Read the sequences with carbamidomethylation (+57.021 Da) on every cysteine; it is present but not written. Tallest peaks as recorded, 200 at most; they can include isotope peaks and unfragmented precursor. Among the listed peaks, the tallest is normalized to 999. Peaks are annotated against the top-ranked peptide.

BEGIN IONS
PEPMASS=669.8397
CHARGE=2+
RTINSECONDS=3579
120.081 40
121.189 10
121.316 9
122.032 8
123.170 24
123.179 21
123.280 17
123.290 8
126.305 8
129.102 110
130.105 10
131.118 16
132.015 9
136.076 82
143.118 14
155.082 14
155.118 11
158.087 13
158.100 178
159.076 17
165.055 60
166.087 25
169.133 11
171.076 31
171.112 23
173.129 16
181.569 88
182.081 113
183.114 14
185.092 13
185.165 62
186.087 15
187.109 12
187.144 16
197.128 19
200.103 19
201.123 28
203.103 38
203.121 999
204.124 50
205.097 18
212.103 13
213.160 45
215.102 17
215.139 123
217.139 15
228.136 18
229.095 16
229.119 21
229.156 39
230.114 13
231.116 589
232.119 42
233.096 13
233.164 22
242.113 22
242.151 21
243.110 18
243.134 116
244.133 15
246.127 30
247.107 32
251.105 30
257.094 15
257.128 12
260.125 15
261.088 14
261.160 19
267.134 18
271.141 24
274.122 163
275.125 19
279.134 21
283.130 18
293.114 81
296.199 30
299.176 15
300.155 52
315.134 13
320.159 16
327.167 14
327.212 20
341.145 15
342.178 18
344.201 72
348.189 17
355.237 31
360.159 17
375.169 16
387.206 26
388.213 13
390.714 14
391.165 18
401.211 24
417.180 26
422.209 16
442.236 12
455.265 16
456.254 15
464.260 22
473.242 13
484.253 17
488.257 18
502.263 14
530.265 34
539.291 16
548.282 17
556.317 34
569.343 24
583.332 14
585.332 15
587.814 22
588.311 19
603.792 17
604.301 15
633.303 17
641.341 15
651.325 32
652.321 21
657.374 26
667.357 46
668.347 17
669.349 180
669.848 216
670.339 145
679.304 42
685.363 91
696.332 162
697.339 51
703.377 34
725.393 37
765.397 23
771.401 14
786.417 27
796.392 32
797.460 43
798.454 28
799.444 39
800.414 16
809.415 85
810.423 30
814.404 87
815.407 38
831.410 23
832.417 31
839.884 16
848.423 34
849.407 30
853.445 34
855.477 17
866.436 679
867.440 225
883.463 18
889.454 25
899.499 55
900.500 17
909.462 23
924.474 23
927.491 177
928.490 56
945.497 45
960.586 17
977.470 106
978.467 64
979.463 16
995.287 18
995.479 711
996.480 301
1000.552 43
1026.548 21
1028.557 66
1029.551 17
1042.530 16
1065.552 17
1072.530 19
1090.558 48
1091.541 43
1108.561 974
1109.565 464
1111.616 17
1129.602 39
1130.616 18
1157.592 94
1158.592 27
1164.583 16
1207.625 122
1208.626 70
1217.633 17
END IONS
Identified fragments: 136.076 = immonium Y | 143.118 = int GI-CO | 171.112 = int GI | 182.081 = y1 | 185.165 = int VI-CO | 203.121 = a2 | 204.124 = a2 isotope | 212.103 = int QT-H2O | 213.160 = int VI | 215.139 = int IE-CO | 230.114 = int QT | 231.116 = b2 | 232.119 = b2 isotope | 243.134 = int IE | 293.114 = y2-H2O | 300.155 = int IEG | 327.212 = int GIR | 344.201 = b3 | 456.254 = int EGIR | 464.260 = b8++ | 473.242 = b4 | 530.265 = b5 | 679.304 = y5-NH3 | 696.332 = y5 | 697.339 = y5 isotope | 799.444 = b7 | 809.415 = y6 | 810.423 = y6 isotope | 848.423 = y7-H2O | 849.407 = y7-NH3 | 866.436 = y7 | 867.440 = y7 isotope | 977.470 = y8-H2O | 978.467 = y8-H2O isotope | 979.463 = y8-H2O 2nd isotope | 995.479 = y8 | 996.480 = y8 isotope | 1028.557 = b9 | 1090.558 = y9-H2O | 1091.541 = y9-NH3 | 1108.561 = y9 | 1109.565 = y9 isotope | 1129.602 = a10 | 1157.592 = b10 | 1158.592 = b10 isotope | 1207.625 = y10 | 1208.626 = y10 isotope
Top hit: MVIEGIRQTEY
Confidence in the match: confident, 99%
Mods: none; Chemical formula: C58H95N15O19S; Theoretical neutral mass: 1337.6649 Da; Explained intensity: 63%; Bonds covered: 10 of 10; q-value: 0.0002

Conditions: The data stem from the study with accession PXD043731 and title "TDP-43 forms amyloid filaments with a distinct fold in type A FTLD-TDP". This sample is of Homo sapiens origin. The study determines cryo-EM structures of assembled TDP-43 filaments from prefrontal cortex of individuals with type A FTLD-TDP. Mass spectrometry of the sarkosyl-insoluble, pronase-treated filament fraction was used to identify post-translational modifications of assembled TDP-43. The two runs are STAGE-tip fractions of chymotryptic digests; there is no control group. The digestion used chymotrypsin. Instrument: Orbitrap Eclipse (fragmentation by HCD).